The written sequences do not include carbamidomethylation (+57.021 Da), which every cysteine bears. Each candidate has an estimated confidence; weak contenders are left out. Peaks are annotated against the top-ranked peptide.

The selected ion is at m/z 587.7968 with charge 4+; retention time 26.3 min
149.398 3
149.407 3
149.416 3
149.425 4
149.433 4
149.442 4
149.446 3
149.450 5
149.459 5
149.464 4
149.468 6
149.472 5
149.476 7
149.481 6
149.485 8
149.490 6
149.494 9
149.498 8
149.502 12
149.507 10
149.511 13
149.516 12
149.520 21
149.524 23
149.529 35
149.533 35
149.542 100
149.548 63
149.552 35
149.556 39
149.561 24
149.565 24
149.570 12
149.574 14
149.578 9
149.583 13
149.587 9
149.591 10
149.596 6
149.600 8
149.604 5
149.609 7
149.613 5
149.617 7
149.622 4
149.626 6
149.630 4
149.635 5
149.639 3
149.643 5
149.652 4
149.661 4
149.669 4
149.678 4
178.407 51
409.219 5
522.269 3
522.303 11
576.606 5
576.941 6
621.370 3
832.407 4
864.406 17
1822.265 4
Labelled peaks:
522.27  y4
864.41  y14^2+
576.61  y14^3+
409.22  b4
522.30  b5
621.37  b6
832.41  y14-CH4SO^2+
576.94  y14^3+ iso1
Peptide matches:
* HSAIIVPSYRPTPDYETVM[+15.9949]R (tentative, 60%)
Observed mass: 2347.158 Da

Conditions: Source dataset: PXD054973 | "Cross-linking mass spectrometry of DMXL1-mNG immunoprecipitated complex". Taxonomy: Homo sapiens. Conditions of this sample: strain: U2OS; material: cells; genotype: DMXL1-mNeonGreen tagged; extract: anti-mNeonGreen immunoprecipitate, DSSO cross-linked peptides. The protease here was trypsin. Which instrument and fragmentation? Orbitrap Fusion Lumos and HCD.